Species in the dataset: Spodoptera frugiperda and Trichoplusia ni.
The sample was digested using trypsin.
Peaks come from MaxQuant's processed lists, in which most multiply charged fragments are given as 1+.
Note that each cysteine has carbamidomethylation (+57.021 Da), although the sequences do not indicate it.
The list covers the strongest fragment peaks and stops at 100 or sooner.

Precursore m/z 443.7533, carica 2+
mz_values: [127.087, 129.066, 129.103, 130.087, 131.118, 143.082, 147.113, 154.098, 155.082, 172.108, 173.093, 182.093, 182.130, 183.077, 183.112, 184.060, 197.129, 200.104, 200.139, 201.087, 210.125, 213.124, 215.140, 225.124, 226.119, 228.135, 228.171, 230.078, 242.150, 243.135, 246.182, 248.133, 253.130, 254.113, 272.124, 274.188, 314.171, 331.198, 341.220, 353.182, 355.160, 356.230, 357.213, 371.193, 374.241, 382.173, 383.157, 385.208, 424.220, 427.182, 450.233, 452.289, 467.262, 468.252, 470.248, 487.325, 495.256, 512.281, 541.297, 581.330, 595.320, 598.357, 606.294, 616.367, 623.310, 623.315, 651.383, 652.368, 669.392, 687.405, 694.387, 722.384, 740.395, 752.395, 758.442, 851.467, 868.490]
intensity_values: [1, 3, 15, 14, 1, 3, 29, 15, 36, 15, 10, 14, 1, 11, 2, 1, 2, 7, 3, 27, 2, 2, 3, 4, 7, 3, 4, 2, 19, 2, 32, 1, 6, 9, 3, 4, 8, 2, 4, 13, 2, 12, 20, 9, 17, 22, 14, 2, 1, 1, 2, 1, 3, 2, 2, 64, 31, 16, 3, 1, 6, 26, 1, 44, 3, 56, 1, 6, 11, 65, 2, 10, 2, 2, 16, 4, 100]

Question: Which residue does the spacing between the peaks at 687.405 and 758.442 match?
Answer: A gap of 71.037 fits alanine (A), residue mass 71.037.

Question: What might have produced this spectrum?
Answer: QAAELQVK
How sure: 99%

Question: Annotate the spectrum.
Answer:
mz,ion
687.41,y6
487.33,y4
623.32,b6-H2O
616.37,y5
246.18,y2
495.26,b5-H2O
147.11,y1
201.09,int. AE
598.36,y5-H2O
382.17,b4-H2O
357.21,y3-NH3
242.15,int. LQ
374.24,y3
758.44,y7
129.10,y1-H2O
172.11,a2
182.09,b2-H2O
130.09,y1-NH3
383.16,b4-NH3
353.18,int. ELQ-H2O
356.23,y3-H2O
183.08,b2-NH3
669.39,y6-H2O
173.09,int. AE-CO
722.38,b7-H2O
371.19,int. ELQ
254.11,b3-NH3
314.17,int. AEL
200.10,b2
253.13,b3-H2O
341.22,int. LQV
225.12,int. EL-H2O
228.17,y2-H2O
272.12,int. AAE
143.08,int. AA
228.14,int. QV
215.14,int. EL-CO
200.14,int. QV-CO
385.21,int. AAEL
243.14,int. EL
740.40,b7

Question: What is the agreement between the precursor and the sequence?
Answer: Computed m/z 443.7533, giving +0.1 ppm error.

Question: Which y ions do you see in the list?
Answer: y1, y2, y3, y4, y5, y6 and y7.